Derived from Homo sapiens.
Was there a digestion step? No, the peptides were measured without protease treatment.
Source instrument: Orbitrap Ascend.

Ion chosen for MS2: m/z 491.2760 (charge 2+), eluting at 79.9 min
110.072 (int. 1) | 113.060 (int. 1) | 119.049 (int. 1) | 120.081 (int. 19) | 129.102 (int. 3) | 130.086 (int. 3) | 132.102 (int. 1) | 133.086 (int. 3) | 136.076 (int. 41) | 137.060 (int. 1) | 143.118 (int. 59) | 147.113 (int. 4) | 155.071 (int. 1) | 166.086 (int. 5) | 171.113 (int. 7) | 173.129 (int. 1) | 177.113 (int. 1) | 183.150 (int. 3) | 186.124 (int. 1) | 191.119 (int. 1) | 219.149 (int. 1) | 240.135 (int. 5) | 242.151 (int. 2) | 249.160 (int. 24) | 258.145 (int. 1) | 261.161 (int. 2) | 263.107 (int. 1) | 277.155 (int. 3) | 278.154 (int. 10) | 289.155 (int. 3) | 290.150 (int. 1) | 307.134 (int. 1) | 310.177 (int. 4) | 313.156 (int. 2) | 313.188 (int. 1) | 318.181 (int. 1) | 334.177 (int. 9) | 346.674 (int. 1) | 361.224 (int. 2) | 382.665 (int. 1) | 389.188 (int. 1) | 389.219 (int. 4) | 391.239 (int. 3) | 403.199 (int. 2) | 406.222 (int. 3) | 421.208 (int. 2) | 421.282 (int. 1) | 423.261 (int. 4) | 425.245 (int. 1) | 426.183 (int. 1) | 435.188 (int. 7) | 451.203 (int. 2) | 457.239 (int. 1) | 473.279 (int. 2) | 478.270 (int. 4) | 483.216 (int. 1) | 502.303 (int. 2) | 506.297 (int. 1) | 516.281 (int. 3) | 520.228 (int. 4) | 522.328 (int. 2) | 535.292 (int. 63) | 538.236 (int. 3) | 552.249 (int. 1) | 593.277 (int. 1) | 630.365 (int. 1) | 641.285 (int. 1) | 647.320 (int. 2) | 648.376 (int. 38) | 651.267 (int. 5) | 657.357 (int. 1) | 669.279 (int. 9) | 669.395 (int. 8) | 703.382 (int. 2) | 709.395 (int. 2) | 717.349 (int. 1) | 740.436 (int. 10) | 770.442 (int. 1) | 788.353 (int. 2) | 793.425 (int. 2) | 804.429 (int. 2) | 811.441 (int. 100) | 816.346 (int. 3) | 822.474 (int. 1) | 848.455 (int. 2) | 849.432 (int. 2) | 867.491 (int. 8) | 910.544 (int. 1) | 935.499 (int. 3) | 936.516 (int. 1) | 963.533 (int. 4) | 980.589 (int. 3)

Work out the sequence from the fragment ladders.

For the precursor at m/z 491.2760 in charge state 2+, the neutral mass is 980.537 Da.

y series, C-terminal end first, starting from the mass of water plus a proton (19.018):
y1 147.113: +128.095 = K
y2 278.154: +131.041 = M
y3 391.239: +113.085 = L/I
y4 478.270: +87.031 = S
y5 535.292: +57.022 = G
y6 648.376: +113.084 = L/I
y7 811.441: +163.065 = Y
Delta (MH+ - last y): 170.10 = a gap (could be A + V, or G + L/I, in either order)

From a start of one proton (1.007), the b ions read from the N-terminal end:
b2 171.113: +170.106 = a gap (could be A + V, or G + L/I, in either order)
b3 334.177: +163.064 = Y

Reading, N- to C-terminus: {170.106}YLGSLMK (unresolved stretches are given as masses). Mass does not tell L from I, so L stands for either.

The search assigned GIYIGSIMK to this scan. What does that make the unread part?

GI accounts for the 170.106 gap (calc. 170.106).
Peptide mass: 980.536 Da (calculated).

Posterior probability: 0.99
Peak assignments: 129.102 y1-H2O | 130.086 y1-NH3 | 136.076 Imm-Y | 143.118 a2 | 147.113 y1 | 171.113 b2 | 240.135 int(IGS-H2O) | 249.160 int(IY-CO) | 258.145 int(IGS) | 277.155 int(IY) | 278.154 y2 | 334.177 b3 | 389.188 int(GSIM) | 391.239 y3 | 406.222 y7++ | 421.208 int(YIGS) | 478.270 y4 | 535.292 y5 | 630.365 y6-H2O | 648.376 y6 | 793.425 y7-H2O | 811.441 y7
Looks chimeric with: AVAAFVLYK, charge 2, m/z 491.29; its peaks: 242.151 b3 | 310.177 y2 | 313.188 b4 | 423.261 y3 | 522.328 y4 | 669.395 y5 | 740.436 y6 | 910.544 y8